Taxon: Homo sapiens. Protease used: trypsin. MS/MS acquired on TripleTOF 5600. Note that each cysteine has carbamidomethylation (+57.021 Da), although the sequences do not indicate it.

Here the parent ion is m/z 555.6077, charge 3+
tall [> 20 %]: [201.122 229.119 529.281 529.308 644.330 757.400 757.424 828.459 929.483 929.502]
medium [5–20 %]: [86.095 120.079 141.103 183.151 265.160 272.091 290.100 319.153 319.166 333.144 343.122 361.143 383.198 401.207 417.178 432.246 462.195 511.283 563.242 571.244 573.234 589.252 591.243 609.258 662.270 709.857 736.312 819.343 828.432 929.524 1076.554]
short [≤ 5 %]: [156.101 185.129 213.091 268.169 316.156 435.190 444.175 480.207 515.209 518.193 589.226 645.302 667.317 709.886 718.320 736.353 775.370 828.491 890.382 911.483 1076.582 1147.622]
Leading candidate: DISSDAFTALDPLGDK
Confidence in the match: high
Modified residues: none
Monoisotopic mass: 1663.7941 Da
Mass error: +4.3 ppm
Explained intensity: 66%
Bonds covered: 11 of 15
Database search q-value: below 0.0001
Protein's organism: Homo sapiens
Measured neutral mass: 1663.801 Da
Ion assignments: 86.095: immonium L/I, 120.079: immonium F, 185.129: int. AL, 201.122: a2, 229.119: b2, 265.160: y5^2+, 268.169: int. PLG, 272.091: int. SSD-18, 290.100: int. SSD, 316.156: b3, 319.166: y3, 383.198: int. DPLG, 401.207: int. TALD, 432.246: y4, 435.190: int. DAFT, 511.283: y5-18, 529.308: y5, 571.244: b6-18, 589.252: b6, 644.330: y6, 709.857: y14-18^2+, 718.320: b7-18, 736.312: b7, 757.400: y7, 819.343: b8-18, 828.459: y8, 890.382: b9-18, 911.483: y9-18, 929.502: y9, 1076.554: y10, 1147.622: y11